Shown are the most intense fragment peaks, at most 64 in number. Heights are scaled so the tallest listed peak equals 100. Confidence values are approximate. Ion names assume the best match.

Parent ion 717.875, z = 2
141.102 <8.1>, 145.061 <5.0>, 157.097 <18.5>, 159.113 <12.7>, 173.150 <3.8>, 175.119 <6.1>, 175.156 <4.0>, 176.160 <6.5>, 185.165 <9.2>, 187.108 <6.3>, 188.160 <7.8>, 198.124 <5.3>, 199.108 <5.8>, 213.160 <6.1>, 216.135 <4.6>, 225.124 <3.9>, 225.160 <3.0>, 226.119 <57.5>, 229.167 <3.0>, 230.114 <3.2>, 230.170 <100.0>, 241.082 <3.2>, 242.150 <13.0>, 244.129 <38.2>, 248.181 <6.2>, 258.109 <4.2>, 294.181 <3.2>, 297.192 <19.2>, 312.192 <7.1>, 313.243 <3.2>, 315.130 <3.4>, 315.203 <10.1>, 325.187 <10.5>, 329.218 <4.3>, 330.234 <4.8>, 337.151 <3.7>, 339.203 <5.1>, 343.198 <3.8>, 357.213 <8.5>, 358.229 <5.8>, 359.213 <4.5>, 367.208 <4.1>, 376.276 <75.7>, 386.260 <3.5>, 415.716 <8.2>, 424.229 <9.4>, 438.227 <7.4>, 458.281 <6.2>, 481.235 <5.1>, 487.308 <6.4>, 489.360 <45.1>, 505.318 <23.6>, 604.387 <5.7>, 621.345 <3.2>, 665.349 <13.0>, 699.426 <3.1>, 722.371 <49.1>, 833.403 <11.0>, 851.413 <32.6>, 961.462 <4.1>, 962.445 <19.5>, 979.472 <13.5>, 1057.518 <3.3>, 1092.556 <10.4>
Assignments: 376.276 -> y1+ +K(tmt) | 505.318 -> y2+ +E | 665.349 -> y3+ +C(cam) | 722.371 -> y4+ +G | 851.413 -> y5+ +E | 979.472 -> y6+ +Q | 1092.556 -> y7+ +L | 157.097 -> b2+ +VG | 244.129 -> b3+ +S | 343.198 -> b4+ +V | 487.308 -> y2-H2O+ | 833.403 -> y5-H2O+ | 961.462 -> y6-H2O+ | 962.445 -> y6-NH3+ | 481.235 -> y6-H2O++ | 226.119 -> b3-H2O+ | 325.187 -> b4-H2O+ | 216.135 -> a3+ | 315.203 -> a4+ | 145.061 -> int(GS) | 159.113 -> int(SV-CO) | 185.165 -> int(VL-CO) | 187.108 -> int(SV) | 213.160 -> int(VL) | 230.114 -> int(QE-CO) | 242.150 -> int(LQ) | 258.109 -> int(QE) | 315.130 -> int(QEG) | 357.213 -> int(GSVL) | 230.170 -> whole tag
Call: VGSVLQEGC(cam)EK(tmt), very high, 99%
Mods: carbamidomethylation on C9 and a TMT 6/10/11-plex tag on K11 | Calculated mass: 1433.7387 Da | Matched intensity: 72% | Backbone bonds with an ion: 9 of 10 | Protein match: Succinate dehydrogenase [ubiquinone] flavoprotein subunit, mitochondrial (Sdha, Q8K2B3) | Taxon: Mus musculus | Observed mass: 1433.735 Da

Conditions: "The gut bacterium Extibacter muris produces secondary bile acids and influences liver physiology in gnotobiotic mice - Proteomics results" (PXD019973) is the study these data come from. Derived from Mus musculus. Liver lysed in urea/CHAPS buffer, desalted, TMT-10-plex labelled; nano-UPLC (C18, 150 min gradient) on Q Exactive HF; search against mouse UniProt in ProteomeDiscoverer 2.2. Experimental condition: material: liver. Digestion of the proteins employed trypsin. MS used: Q Exactive HF.